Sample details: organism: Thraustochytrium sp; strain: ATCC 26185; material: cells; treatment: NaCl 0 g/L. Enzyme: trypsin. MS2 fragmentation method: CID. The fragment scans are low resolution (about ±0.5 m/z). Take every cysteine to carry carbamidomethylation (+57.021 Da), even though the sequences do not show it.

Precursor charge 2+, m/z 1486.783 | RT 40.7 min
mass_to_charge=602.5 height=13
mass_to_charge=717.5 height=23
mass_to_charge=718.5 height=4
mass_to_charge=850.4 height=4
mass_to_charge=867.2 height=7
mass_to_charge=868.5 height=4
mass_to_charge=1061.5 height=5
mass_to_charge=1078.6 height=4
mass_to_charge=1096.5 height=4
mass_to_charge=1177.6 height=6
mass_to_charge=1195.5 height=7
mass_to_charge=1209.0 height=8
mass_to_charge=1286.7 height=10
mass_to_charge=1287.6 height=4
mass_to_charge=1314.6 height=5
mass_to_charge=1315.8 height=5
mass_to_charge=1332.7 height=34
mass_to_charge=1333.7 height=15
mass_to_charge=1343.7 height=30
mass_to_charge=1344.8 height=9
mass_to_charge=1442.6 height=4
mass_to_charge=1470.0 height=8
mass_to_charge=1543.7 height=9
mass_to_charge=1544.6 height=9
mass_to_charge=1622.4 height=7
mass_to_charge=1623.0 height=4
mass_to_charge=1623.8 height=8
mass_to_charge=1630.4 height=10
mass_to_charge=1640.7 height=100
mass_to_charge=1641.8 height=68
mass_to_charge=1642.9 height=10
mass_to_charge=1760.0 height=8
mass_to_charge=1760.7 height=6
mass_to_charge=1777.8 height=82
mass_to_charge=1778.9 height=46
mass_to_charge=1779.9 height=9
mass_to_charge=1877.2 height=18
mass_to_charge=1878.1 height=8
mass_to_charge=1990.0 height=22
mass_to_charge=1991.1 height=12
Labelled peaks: y16 at 1640.7; y17 at 1777.8; y16 isotope at 1641.8; y17 isotope at 1778.9; b13 at 1332.7; y13 at 1343.7; y7 at 717.5; y19 at 1990.0; y18 at 1877.2; b13 isotope at 1333.7; y6 at 602.5; y19 isotope at 1991.1; y12 at 1286.7; y13 isotope at 1344.8; y15 isotope at 1544.6; y15 at 1543.7; y23^2 at 1209.0; y16-17 at 1623.8; y18 isotope at 1878.1; y17-18 at 1760.0; b9-17 at 867.2; b12 at 1195.5; y17-17 at 1760.7; b12-18 at 1177.6; y7 isotope at 718.5; b11 at 1096.5; y14 at 1442.6; b11-18 at 1078.6; y16-18 at 1623.0; y12 isotope at 1287.6
Plausible peptides: {"SAAVVENNVVLVHPTVGPTQQDDISGAVR": "90%"}
Calculated monoisotopic mass: 2971.5363 Da | Explained intensity: 89% | Observed mass: 2971.551 Da | Order taken from the database: S1-E6, N7-V10, P18-D22, I24-R29